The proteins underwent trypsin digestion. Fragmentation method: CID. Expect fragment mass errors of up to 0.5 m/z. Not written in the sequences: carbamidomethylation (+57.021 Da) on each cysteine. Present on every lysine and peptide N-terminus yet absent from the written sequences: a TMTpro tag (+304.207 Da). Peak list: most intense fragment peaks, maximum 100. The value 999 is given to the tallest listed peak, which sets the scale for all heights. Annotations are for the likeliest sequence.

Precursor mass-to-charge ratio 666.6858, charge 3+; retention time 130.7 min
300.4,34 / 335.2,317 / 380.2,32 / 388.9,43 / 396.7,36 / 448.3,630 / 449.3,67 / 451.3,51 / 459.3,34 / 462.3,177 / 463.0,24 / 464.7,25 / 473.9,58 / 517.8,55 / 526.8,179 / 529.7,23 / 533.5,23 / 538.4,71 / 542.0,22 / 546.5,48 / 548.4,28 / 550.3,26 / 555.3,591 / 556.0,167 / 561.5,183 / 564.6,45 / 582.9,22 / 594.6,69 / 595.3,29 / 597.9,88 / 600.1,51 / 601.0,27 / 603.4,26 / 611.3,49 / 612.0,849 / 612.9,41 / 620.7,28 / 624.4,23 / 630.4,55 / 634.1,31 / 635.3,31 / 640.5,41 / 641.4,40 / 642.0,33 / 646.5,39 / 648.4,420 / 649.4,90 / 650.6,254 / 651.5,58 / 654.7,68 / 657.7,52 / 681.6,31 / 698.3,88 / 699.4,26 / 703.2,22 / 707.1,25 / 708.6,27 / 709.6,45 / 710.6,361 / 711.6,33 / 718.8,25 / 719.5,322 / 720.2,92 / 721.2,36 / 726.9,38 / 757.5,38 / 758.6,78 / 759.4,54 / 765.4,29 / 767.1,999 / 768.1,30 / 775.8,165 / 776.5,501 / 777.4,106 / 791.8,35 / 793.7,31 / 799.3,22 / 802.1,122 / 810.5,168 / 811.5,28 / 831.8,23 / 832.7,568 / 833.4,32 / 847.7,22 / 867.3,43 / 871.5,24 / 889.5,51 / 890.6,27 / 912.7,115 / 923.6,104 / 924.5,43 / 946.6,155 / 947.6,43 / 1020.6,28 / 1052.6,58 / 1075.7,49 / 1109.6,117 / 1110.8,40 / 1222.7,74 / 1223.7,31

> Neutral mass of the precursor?
Result 1997.036 Da; calc: (m/z − 1.00728) × 3.

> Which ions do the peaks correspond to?
335.2 y2 +CR, 448.3 y3 +I, 561.5 y4 +L, 648.4 y5 +S, 776.5 y6 +Q, 889.5 y7 +I, 946.6 y8 +G, 473.9 y8^2, 1075.7 y9 +E, 538.4 y9^2, 810.5 b5, 923.6 b6 +I, 462.3 b6^2, 1052.6 b7 +E, 526.8 b7^2, 1109.6 b8 +G, 555.3 b8^2, 1222.7 b9 +I, 612.0 b9^2, 719.5 b11^2 +QS, 775.8 b12^2 +L, 832.7 b13^2 +I, 912.7 b14^2 +C, 630.4 y5-18, 650.6 y11-18^2, 710.6 b11-18^2, 767.1 b12-18^2, 449.3 y3 M+1, 649.4 y5 M+1, 777.4 y6 M+1, 811.5 b5 M+1, 890.6 y7 M+1, 924.5 b6 M+1, 947.6 y8 M+1, 1110.8 b8 M+1, 1223.7 b9 M+1

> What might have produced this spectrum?
SAMSEIEGIQSLICR, probability 99%